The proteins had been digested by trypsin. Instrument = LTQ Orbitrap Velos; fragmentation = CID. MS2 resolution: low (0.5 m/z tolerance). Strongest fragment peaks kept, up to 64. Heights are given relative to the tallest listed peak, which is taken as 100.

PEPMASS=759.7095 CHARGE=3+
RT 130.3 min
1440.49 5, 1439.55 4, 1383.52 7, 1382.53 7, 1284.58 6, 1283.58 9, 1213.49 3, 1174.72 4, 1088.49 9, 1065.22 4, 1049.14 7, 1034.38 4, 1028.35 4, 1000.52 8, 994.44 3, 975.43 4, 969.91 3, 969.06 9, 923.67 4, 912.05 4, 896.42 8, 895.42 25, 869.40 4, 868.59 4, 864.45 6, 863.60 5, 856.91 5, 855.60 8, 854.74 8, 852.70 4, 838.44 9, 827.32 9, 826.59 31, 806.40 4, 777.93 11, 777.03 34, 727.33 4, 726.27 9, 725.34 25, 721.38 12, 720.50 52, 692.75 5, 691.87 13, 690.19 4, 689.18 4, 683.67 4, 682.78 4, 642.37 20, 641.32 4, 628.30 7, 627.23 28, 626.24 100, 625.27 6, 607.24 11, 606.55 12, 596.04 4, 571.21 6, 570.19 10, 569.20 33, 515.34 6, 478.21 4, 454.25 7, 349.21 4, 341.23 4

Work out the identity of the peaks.
341.23: y2+ +C(+57.02)R(+6.02), 454.25: y3+ +L, 569.20: y4+ +D, 626.24: y5+ +G, 725.34: y6+ +V, 838.44: y7+ +L, 895.42: y8+ +G, 994.44: y9+ +V, 625.27: y12++ +LAA, 349.21: b3+ +NYA, 478.21: b4+ +E, 641.32: b5+ +Y, 1028.35: b8+ +QVC(+57.02), 606.55: b10++ +LA, 1283.58: b11+ +A, 642.37: b11++, 1382.53: b12+ +V, 691.87: b12++, 1439.55: b13+ +G, 720.50: b13++, 777.03: b14++ +L, 826.59: b15++ +V, 969.06: b18++ +GDL, 1049.14: b19++ +C(+57.02), 682.78: b12-H2O++, 570.19: y4+ iso1, 627.23: y5+ iso1, 726.27: y6+ iso1, 896.42: y8+ iso1, 1284.58: b11+ iso1, 1383.52: b12+ iso1

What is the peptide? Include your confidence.
* NYAEYQVC(+57.02)LAAVGLVGDLC(+57.02)R(+6.02) (99%)

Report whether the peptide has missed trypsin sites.
Zero.